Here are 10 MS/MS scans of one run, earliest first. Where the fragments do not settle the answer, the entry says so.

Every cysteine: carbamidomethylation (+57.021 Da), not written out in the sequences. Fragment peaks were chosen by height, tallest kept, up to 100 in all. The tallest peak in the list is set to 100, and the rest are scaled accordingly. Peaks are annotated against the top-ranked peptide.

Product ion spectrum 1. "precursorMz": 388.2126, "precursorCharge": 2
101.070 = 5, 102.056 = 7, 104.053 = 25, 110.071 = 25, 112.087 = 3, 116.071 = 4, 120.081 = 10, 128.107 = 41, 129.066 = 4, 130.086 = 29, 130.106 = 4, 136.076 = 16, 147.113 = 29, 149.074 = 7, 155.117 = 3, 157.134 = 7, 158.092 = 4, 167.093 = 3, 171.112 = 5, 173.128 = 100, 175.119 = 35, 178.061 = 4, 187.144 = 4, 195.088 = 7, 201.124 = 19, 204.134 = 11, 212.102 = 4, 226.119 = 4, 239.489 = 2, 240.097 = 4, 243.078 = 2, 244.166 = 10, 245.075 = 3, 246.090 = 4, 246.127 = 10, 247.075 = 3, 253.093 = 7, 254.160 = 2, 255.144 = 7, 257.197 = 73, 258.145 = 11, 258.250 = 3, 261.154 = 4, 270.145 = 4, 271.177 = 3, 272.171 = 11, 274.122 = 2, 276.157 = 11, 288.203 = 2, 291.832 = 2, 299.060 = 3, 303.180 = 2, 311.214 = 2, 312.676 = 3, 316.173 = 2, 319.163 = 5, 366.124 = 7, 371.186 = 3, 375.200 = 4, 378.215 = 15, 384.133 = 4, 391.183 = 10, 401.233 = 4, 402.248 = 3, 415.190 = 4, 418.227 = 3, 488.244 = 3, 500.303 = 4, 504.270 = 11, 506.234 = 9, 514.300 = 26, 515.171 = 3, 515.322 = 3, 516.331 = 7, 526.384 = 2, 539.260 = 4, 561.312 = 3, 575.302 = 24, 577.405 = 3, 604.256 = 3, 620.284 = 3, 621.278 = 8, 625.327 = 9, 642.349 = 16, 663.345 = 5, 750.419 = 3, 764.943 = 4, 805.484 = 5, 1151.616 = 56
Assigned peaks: 147.11 = y1, 276.16 = y2, 391.18 = y3, 504.27 = y4, 575.30 = y5, 201.12 = b2, 130.09 = y1-NH3, 258.15 = y2-H2O, 173.13 = a2, 244.17 = a3, 102.06 = immonium E
First choice: SLAIDEK
ID confidence: 0.80

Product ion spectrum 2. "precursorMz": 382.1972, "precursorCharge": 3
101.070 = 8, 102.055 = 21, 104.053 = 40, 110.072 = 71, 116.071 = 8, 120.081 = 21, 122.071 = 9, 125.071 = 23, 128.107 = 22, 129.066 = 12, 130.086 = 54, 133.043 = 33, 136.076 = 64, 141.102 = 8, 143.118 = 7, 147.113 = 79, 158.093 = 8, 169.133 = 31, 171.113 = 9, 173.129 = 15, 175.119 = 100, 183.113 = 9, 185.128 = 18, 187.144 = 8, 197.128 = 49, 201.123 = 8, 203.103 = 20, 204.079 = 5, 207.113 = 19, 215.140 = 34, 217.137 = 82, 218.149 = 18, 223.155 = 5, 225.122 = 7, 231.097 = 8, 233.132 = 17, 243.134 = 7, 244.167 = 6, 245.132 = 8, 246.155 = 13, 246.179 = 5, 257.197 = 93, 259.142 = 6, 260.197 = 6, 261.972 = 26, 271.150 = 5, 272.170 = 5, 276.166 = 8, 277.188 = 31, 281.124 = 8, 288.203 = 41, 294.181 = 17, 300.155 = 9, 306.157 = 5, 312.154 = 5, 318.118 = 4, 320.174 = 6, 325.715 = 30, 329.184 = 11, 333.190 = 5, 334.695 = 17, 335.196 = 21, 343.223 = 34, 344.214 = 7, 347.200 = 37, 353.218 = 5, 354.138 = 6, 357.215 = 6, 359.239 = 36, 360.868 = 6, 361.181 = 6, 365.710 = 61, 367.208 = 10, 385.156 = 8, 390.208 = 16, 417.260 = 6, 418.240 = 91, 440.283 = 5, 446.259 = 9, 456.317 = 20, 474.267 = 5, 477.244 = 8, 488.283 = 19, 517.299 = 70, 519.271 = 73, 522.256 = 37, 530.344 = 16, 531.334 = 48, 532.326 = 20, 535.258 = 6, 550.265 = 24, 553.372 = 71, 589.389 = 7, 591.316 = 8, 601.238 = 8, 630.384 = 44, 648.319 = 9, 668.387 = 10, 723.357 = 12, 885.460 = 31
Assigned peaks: 175.12 = y1, 276.17 = y2, 347.20 = y3, 418.24 = y4, 531.33 = y5, 668.39 = y6, 334.70 = y6^2, 158.09 = y1-NH3, 259.14 = y2-NH3, 390.21 = y7-H2O^2, 197.13 = b2-CH4SO, 550.27 = b5-CH4SO, 233.13 = a2, 354.14 = internal-SEH, 357.22 = internal-LAAT, 102.06 = immonium E, 104.05 = immonium M, 110.07 = immonium H
First choice: M(ox)ISEHLAATR
ID confidence: 0.90
Mods: oxidation on M1; Elemental formula: C47H81N15O16S; Bond coverage: 6 of 9

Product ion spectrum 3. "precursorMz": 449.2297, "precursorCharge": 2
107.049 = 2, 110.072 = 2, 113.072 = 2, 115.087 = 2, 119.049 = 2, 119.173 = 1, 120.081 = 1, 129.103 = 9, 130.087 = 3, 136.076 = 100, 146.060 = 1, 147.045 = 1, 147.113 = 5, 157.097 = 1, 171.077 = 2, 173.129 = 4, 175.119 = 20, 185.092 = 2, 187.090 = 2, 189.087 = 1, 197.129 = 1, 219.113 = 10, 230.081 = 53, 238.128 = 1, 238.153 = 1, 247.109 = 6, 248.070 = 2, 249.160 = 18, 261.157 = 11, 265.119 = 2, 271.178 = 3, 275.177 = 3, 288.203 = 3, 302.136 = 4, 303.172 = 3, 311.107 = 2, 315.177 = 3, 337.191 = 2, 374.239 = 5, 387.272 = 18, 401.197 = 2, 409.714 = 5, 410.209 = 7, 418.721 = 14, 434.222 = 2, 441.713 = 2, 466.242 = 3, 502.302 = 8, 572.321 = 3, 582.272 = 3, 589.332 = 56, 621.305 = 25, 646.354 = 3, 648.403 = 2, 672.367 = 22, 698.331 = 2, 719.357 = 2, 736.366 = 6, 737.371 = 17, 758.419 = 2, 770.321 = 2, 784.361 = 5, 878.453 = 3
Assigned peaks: 147.11 = y1, 261.16 = y3, 374.24 = y4, 621.31 = y6, 784.36 = y7, 129.10 = y1-H2O, 130.09 = y1-NH3, 249.16 = a2, 136.08 = immonium Y
First choice: LYSCIGGK
ID confidence: 0.80
Probably mixed in: YM(ox)SDVLR, charge 2, m/z 450.22; its peaks: 175.12 = y1, 288.20 = y2, 311.11 = b2, 387.27 = y3, 502.30 = y4, 589.33 = y5, 736.37 = y6

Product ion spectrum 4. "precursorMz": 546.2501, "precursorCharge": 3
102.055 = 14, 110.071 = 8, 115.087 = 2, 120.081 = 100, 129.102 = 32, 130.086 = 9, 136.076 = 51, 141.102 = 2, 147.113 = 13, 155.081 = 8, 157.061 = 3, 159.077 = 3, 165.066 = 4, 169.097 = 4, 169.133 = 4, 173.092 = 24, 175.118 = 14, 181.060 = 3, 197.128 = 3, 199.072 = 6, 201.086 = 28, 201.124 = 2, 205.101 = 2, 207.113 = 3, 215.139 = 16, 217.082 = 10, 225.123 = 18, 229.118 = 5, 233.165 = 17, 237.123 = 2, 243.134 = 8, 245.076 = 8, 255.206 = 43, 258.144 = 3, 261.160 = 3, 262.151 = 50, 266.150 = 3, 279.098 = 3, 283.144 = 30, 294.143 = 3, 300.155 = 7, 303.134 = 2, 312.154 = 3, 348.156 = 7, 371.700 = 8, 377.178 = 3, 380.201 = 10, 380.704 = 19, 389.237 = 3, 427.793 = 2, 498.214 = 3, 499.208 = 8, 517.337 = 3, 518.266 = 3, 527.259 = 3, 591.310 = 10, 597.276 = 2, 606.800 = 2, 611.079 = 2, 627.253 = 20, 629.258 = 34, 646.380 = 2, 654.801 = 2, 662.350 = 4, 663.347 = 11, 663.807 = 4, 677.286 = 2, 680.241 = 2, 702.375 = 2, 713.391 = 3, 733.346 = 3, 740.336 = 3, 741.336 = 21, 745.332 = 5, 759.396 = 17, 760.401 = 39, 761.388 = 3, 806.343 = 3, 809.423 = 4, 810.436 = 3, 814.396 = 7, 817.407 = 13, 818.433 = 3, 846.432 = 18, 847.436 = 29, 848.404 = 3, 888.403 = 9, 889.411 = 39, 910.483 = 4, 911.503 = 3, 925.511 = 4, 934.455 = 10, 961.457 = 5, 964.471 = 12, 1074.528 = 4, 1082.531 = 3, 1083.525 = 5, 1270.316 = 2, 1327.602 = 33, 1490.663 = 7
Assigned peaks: 147.11 = y1, 389.24 = y3, 517.34 = y4, 646.38 = y5, 910.48 = y7, 1082.53 = y9, 663.81 = y11^2, 745.33 = y12^2, 129.10 = y1-H2O, 130.09 = y1-NH3, 258.14 = y2-H2O, 597.28 = y10-H2O^2, 654.80 = y11-H2O^2, 283.14 = a2, 102.06 = immonium E, 120.08 = immonium F, 136.08 = immonium Y
First choice: FYDEGDTYEKLEK
ID confidence: 0.95
Mods: none; Elemental formula: C74H105N15O27; Bond coverage: 8 of 12

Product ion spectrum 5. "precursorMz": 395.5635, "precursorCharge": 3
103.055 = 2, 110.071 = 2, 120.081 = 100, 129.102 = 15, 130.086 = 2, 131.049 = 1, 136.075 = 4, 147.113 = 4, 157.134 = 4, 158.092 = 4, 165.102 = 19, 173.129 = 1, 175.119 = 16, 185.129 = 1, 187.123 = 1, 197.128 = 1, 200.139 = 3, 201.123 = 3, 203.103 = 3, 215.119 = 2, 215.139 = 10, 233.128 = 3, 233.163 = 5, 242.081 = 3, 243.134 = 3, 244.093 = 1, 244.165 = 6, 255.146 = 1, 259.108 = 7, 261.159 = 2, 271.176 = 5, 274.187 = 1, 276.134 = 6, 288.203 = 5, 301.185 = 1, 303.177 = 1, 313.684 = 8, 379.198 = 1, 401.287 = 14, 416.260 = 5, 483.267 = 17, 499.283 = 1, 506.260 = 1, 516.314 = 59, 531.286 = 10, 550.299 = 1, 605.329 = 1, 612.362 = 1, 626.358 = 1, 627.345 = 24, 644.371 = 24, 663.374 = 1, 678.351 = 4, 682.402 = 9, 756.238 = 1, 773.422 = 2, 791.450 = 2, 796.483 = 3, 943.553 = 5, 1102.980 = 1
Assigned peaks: -
First choice: unknown

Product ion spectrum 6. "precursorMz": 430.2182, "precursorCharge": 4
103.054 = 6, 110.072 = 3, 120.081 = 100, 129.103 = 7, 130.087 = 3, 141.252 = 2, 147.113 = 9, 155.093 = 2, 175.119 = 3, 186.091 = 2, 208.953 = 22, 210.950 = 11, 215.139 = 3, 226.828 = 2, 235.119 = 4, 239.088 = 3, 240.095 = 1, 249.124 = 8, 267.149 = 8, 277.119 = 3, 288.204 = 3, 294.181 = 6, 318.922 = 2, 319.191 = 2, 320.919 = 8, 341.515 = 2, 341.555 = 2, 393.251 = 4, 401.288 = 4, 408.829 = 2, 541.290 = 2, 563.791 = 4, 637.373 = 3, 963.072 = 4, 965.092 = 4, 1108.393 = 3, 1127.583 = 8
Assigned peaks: 147.11 = y1, 294.18 = y2, 393.25 = y3, 637.37 = y5, 319.19 = y5^2, 563.79 = y9^2, 129.10 = y1-H2O, 130.09 = y1-NH3, 267.15 = a2, 235.12 = internal-PH, 249.12 = internal-FE-CO, 277.12 = internal-FE, 110.07 = immonium H, 120.08 = immonium F
First choice: FFEAPHQHSPFVFK
ID confidence: 0.90
Mods: none; Elemental formula: C85H112N20O19; Bond coverage: 5 of 13

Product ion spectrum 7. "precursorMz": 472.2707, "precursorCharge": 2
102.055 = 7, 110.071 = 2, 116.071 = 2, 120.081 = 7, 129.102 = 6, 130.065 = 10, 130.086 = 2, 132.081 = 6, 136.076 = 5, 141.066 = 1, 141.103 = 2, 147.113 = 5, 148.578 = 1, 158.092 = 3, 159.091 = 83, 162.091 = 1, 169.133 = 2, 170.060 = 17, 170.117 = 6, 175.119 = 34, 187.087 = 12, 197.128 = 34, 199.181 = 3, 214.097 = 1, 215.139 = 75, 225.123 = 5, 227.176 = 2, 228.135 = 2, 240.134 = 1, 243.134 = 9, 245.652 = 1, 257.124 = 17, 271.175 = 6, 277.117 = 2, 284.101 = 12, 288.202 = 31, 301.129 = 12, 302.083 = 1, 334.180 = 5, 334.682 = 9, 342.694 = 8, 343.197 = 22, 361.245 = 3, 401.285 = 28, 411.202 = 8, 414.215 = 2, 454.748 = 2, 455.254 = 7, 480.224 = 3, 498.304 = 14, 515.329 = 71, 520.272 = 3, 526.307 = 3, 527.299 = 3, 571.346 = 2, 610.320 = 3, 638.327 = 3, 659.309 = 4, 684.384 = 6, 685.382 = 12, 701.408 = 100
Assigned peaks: 175.12 = y1, 288.20 = y2, 401.29 = y3, 515.33 = y4, 701.41 = y5, 243.13 = b2, 158.09 = y1-NH3, 271.18 = y2-NH3, 498.30 = y4-NH3, 684.38 = y5-NH3, 342.69 = y5-NH3^2, 225.12 = b2-H2O, 411.20 = b3-H2O, 638.33 = b5-H2O, 102.06 = a1, 215.14 = a2, 199.18 = internal-IL-CO, 227.18 = internal-IL, 228.14 = internal-NI, 301.13 = internal-WN, 414.22 = internal-IWN, 527.30 = internal-IWNI, 159.09 = immonium W
First choice: EIWNILR
ID confidence: 0.95
Mods: none; Elemental formula: C44H70N12O11; Bond coverage: 5 of 6

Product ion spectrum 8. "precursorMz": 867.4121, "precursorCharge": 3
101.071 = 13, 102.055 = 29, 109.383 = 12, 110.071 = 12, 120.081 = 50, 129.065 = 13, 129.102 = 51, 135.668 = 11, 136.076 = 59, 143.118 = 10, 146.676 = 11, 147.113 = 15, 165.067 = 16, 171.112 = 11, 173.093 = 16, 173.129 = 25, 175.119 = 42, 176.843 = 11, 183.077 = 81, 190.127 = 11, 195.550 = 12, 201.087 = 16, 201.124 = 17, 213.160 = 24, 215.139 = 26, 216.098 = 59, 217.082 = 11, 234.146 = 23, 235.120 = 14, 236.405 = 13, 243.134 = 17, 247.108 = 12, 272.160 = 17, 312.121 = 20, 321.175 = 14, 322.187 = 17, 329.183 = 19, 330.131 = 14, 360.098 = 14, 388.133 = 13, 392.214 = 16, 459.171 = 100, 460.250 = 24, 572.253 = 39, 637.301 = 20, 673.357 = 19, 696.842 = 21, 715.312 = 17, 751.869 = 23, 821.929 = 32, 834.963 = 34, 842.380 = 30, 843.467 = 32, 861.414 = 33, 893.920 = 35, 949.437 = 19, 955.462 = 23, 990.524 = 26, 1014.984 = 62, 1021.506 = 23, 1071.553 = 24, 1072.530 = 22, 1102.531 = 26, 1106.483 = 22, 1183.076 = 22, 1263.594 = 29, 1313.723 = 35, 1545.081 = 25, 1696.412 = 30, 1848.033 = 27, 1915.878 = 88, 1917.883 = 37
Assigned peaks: -
First choice: no confident match

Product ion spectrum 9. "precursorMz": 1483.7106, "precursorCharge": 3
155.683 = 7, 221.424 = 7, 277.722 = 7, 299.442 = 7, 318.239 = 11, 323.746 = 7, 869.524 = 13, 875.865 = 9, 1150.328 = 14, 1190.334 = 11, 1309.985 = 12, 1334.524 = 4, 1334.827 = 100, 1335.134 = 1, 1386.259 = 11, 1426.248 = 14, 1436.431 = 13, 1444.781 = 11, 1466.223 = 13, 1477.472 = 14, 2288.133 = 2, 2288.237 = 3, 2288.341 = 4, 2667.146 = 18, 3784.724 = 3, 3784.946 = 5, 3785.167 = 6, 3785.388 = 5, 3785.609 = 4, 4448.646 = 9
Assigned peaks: -
First choice: unknown

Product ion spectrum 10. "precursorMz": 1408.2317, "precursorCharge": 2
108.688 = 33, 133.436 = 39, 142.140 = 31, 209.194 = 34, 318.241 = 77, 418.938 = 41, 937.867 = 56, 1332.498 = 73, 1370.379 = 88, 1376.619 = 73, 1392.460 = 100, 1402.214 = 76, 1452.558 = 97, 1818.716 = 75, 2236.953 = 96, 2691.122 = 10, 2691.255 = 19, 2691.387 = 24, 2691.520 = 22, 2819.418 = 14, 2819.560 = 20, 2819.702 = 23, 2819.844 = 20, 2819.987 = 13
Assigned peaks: -
First choice: unknown

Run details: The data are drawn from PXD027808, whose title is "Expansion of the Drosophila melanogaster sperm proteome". Derived from Drosophila melanogaster. Conditions of this sample: strain: w1118; material: sperm from seminal vesicles; time: 7 days old; medium: cornmeal medium. The digest was prepared with trypsin. The instrument used was Q Exactive.